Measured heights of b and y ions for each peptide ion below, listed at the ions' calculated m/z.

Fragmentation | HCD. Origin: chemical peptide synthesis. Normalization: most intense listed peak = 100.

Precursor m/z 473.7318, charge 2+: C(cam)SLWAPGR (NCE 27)
586.310,100.0 <y5>
400.230,67.0 <y4>
699.394,49.0 <y6>
329.193,39.0 <y3>
361.154,32.0 <b3>
248.070,31.0 <b2>
786.426,14.0 <y7>
618.270,5.0 <b5>
547.233,4.0 <b4>
175.119,3.0 <y1>
232.140,2.0 <y2>
293.658,2.0 <y5^2+>
350.200,2.0 <y6^2+>

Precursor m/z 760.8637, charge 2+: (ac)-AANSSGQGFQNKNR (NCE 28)
863.448,100.0 <y7>
704.340,72.0 <y13^2+>
1048.528,70.0 <y9>
668.821,63.0 <y12^2+>
611.800,60.0 <y11^2+>
1135.560,58.0 <y10>
386.167,56.0 <b4>
289.162,51.0 <y2>
299.135,50.0 <b3>
568.284,45.0 <y10^2+>
531.300,43.0 <y4>
659.358,40.0 <y5>
1222.592,38.0 <y11>
185.092,36.0 <b2>
524.768,32.0 <y9^2+>
175.119,26.0 <y1>
417.257,26.0 <y3>
991.507,23.0 <y8>
806.427,22.0 <y6>
715.301,19.0 <b8>
1336.635,10.0 <y12>
496.257,9.0 <y8^2+>
473.199,8.0 <b5>
432.228,6.0 <y7^2+>
530.221,5.0 <b6>
658.279,4.0 <b7>
1346.608,3.0 <b13>
616.786,2.0 <b12^2+>
862.369,2.0 <b9>
1407.672,1.0 <y13>

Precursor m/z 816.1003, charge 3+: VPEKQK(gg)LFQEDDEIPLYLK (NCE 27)
633.397,100.0 <y5>
1234.620,47.0 <y10>
1105.578,42.0 <y9>
907.452,30.0 <b14^2+>
606.840,24.0 <b9^2+>
990.551,24.0 <y8>
850.910,23.0 <b13^2+>
937.547,23.0 <b7>
671.362,21.0 <b10^2+>
1174.113,19.0 <y18^2+>
423.260,18.0 <y3>
746.481,17.0 <y6>
1084.615,16.0 <b8>
147.113,15.0 <y1>
1125.586,15.0 <y17^2+>
197.128,14.0 <b2>
260.197,14.0 <y2>
875.524,14.0 <y7>
542.811,11.0 <b8^2+>
728.875,11.0 <b11^2+>
824.462,11.0 <b6>
1061.065,11.0 <y16^2+>
469.277,9.0 <b7^2+>
681.843,9.0 <y11^2+>
786.389,9.0 <b12^2+>
755.377,8.0 <y12^2+>
1012.520,8.0 <b16^2+>
326.171,7.0 <b3>
1509.747,7.0 <y12>
454.266,6.0 <b4>
1094.052,6.0 <b17^2+>

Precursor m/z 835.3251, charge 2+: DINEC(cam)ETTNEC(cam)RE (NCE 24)
721.270,100.0 <y11^2+>
909.373,95.0 <y7>
1198.446,77.0 <y9>
808.325,76.0 <y6>
707.278,67.0 <y5>
343.161,64.0 <b3>
464.192,63.0 <y3>
1038.416,63.0 <y8>
472.204,58.0 <b4>
593.235,46.0 <y4>
229.118,45.0 <b2>
304.162,33.0 <y2>
1327.489,21.0 <y10>
599.727,20.0 <y9^2+>
632.234,19.0 <b5>
761.277,19.0 <b6>
862.325,14.0 <b7>
664.248,10.0 <y10^2+>
761.798,9.0 <b12^2+>
1206.458,9.0 <b10>
963.372,7.0 <b8>
1441.532,7.0 <y11>
777.812,5.0 <y12^2+>
1077.415,3.0 <b9>
148.060,2.0 <y1>
1366.489,1.0 <b11>

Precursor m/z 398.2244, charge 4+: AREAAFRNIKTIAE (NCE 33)
579.331,100.0 <b10^2+>
148.060,79.0 <y1>
458.741,33.0 <b8^2+>
515.283,26.0 <b9^2+>
420.239,21.0 <b11^3+>
629.854,16.0 <b11^2+>
357.188,15.0 <b3>
401.720,14.0 <b7^2+>
457.933,14.0 <b12^3+>
428.225,11.0 <b4>
499.262,10.0 <b5>
219.098,8.0 <y2>
228.146,7.0 <b2>
546.314,4.0 <y9^2+>
646.331,4.0 <b6>

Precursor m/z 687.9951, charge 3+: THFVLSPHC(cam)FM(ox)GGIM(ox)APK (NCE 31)
239.114,100.0 <b2>
386.182,41.0 <b3>
244.166,37.0 <y2>
912.436,22.0 <y16^2+>
689.309,19.0 <y12^2+>
485.251,12.0 <b4>
640.783,12.0 <y11^2+>
315.203,11.0 <y3>
147.113,9.0 <y1>
838.901,9.0 <y15^2+>
919.478,9.0 <b8>
1079.509,8.0 <b9>
983.469,7.0 <y9>
460.243,6.0 <b8^2+>
685.367,6.0 <b6>
789.367,6.0 <y14^2+>
836.400,6.0 <y8>
1143.500,6.0 <y10>
462.238,5.0 <y4>
598.335,5.0 <b5>
540.258,2.0 <b9^2+>
744.332,2.0 <b13^2+>
800.874,2.0 <b14^2+>
1377.611,2.0 <y12>
492.238,1.0 <y9^2+>

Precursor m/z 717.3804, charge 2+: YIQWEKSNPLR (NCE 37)
1029.548,100.0 <y8>
843.468,83.0 <y7>
586.331,68.0 <y5>
714.426,63.0 <y6>
1157.606,55.0 <y9>
175.119,41.0 <y1>
405.213,26.0 <b3>
385.256,25.0 <y3>
277.155,21.0 <b2>
499.299,13.0 <y4>
515.277,8.0 <y8^2+>
579.307,7.0 <y9^2+>
635.849,7.0 <y10^2+>
357.716,4.0 <y6^2+>
591.293,3.0 <b4>

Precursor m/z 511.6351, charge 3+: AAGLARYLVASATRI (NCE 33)
695.912,100.0 <y13^2+>
618.357,50.0 <y6>
547.320,37.0 <y5>
610.859,28.0 <y11^2+>
731.430,19.0 <y14^2+>
816.473,19.0 <b8>
143.081,17.0 <b2>
460.288,15.0 <y4>
717.425,15.0 <y7>
703.389,12.0 <b7>
200.103,8.0 <b3>
389.251,8.0 <y3>
667.401,8.0 <y12^2+>
915.541,8.0 <b9>
408.740,4.0 <b8^2+>
540.325,4.0 <b6>
352.198,3.0 <b7^2+>
575.341,3.0 <y10^2+>
274.164,2.0 <y5^2+>
986.578,2.0 <b10>
313.187,1.0 <b4>
458.274,1.0 <b9^2+>
830.509,1.0 <y8>

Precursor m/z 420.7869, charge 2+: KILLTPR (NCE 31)
599.388,100.0 <y5>
712.472,40.0 <y6>
486.303,22.0 <y4>
373.219,8.0 <y3>
272.172,6.0 <y2>
242.186,4.0 <b2>
175.119,3.0 <y1>
355.270,2.0 <b3>